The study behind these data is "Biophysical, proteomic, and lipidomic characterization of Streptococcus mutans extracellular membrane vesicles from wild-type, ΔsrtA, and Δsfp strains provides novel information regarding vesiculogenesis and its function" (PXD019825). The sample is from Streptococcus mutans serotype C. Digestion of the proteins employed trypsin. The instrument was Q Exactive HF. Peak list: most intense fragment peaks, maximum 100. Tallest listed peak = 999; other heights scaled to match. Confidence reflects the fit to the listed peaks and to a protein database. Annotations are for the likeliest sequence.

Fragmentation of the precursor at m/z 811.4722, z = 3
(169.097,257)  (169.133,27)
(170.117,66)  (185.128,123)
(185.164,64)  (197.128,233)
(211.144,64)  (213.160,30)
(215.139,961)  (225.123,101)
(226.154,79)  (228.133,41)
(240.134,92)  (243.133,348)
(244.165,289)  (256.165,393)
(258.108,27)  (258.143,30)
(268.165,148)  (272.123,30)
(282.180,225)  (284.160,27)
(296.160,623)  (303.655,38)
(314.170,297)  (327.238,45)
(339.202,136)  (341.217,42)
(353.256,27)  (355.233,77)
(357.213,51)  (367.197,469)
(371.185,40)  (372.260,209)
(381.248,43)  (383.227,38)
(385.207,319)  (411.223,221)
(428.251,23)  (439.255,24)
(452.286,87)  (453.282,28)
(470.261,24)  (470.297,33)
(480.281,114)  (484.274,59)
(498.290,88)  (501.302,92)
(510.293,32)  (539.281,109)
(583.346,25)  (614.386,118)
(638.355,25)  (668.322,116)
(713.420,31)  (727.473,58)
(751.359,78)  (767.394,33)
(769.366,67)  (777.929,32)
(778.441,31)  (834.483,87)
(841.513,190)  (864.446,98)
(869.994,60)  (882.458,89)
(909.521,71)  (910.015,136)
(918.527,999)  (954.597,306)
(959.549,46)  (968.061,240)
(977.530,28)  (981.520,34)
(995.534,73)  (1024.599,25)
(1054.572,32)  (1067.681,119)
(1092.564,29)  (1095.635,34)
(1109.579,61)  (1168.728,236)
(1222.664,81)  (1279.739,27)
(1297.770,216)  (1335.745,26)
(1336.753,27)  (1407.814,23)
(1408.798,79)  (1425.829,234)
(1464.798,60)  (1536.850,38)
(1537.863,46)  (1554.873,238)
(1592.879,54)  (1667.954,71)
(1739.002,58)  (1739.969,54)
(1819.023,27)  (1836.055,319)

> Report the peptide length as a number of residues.
The peptide has 22 residues.

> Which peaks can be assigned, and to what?
169.097: int PA, 169.133: int VP-28, 185.128: int IA, 185.164: int IV-28, 197.128: int VP, 213.160: int IV, 215.139: a2, 225.123: b2-18, 226.154: y2-18, 228.133: int LN, 240.134: int EK-18, 243.133: b2, 244.165: y2, 256.165: int IAA, 258.108: int EQ, 258.143: int EK, 268.165: int VPA, 282.180: int PAL, 296.160: b3-18, 314.170: b3, 341.217: int ILN, 355.233: y3-17, 357.213: a4, 367.197: b4-18, 372.260: y3, 381.248: int AIVP, 385.207: b4, 411.223: int PALE, 470.261: int NLLE, 470.297: a5, 480.281: b5-18, 484.274: y4-17, 498.290: b5, 501.302: y4, 539.281: int PALEQ, 614.386: y5, 668.322: int PALEQE, 713.420: y12^2+, 727.473: y6, 834.483: y14^2+, 841.513: y7, 869.994: y15^2+, 909.521: y16-18^2+, 910.015: y16-17^2+, 918.527: y16^2+, 954.597: y8, 959.549: y17-17^2+, 968.061: y17^2+, 1024.599: y18^2+, 1067.681: y9, 1095.635: y20^2+, 1168.728: y10, 1297.770: y11, 1407.814: y12-18, 1408.798: y12-17, 1425.829: y12, 1536.850: y13-18, 1537.863: y13-18 M+1, 1554.873: y13, 1667.954: y14, 1739.002: y15, 1819.023: b17, 1836.055: y16

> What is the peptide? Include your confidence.
EIAAIVPALEQETILNLLEKPK (confidence 0.99)

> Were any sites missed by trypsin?
Missed sites: 0.

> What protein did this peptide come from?
Arginine--tRNA ligase (argS, Q8DRW2), residues 10 to 31.

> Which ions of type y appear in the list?
y2, y3, y4, y5, y6, y7, y8, y9, y10, y11, y12, y13, y14, y15, y16, y17, y18 and y20.

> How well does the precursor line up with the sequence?
The m/z should be 811.4719 in theory, so the error is +0.4 ppm.